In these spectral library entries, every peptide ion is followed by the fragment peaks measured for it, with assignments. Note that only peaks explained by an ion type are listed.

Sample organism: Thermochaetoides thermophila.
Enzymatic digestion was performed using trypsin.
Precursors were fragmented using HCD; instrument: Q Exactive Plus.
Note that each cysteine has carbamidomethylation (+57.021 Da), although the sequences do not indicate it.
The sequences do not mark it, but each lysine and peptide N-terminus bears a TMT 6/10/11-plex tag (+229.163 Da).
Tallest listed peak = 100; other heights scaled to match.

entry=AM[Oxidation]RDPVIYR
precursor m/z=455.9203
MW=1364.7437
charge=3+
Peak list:
136.075(8) = imm(Y)
175.119(30) = y1
230.170(23) = intact tag
360.188(8) = b4 2+
434.588(100) = prec-CH4SO 3+
450.246(7) = prec-NH3 3+
451.268(13) = y3
506.280(22) = b7-NH3 2+
550.332(8) = y4
647.387(61) = y5
Chance of being right: 99%

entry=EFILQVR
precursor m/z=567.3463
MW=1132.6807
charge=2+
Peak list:
158.092(19) = y1-NH3
175.118(61) = y1
230.170(30) = intact tag
242.149(8) = internal-LQ
257.160(17) = y2-NH3
274.187(7) = y2
331.217(16) = a1
359.212(32) = b1
385.219(8) = y3-NH3
478.286(7) = a2
498.302(7) = y4-NH3
506.280(44) = b2
515.329(13) = y4
558.342(7) = prec-H2O 2+
591.371(9) = a3
619.364(100) = b3
628.412(14) = y5
732.448(77) = b4
775.481(53) = y6
832.512(11) = a5
860.507(81) = b5
959.575(16) = b6
Chance of being right: 99%

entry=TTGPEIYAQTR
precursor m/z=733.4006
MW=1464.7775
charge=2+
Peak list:
136.076(16) = imm(Y)
175.119(24) = y1
230.170(100) = intact tag
303.222(10) = a1
331.216(24) = b1
432.265(15) = b2
715.382(26) = b5
724.387(31) = prec-H2O 2+
724.884(45) = prec-NH3 2+
751.410(17) = y6
828.463(30) = b6
977.506(13) = y8
991.526(13) = b7
1034.524(20) = y9
1062.562(17) = b8
1135.571(31) = y10
Chance of being right: 90%